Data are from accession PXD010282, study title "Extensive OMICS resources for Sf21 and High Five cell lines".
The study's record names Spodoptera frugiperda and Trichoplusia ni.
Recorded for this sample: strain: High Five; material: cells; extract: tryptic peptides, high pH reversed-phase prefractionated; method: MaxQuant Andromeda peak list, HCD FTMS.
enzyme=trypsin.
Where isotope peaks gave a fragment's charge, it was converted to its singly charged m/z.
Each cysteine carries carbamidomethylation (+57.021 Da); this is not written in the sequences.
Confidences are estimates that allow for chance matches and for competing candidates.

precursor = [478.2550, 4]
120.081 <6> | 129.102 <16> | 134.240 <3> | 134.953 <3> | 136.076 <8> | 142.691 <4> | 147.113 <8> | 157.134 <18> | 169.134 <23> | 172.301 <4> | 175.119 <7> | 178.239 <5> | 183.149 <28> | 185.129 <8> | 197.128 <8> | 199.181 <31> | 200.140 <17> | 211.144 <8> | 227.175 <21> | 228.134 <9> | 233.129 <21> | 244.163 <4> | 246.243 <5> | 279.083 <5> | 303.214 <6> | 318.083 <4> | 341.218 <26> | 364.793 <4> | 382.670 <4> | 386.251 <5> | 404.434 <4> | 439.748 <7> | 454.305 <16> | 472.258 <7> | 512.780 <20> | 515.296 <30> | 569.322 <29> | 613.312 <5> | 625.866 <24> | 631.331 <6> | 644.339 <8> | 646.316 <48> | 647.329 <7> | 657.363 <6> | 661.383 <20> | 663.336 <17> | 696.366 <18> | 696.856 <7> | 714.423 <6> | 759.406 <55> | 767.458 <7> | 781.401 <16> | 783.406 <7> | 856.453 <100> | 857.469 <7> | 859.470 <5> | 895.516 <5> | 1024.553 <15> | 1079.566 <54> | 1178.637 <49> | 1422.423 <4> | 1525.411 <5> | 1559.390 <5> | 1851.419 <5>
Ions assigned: {"y_1-H2O": 129.10, "y_1": 147.11, "a_2": 199.18, "b_2": 227.18, "y_2": 303.21, "b_3": 341.22, "b_4": 454.31, "LNLM internal": 472.26, "y_4": 515.30, "y_5": 644.34, "y_11²⁺": 663.34, "y_6": 781.40, "y_9": 1079.57, "y_10": 1178.64}
Proposed sequence: LLNLMM[Oxidation]VGLQHEPDRK
How sure: 0.50
Other contenders: LINLMM[Oxidation]VGLQHEPDRK (prob. 0.50)
Leucine and isoleucine cannot be told apart here.
Precursor neutral mass: 1908.991 Da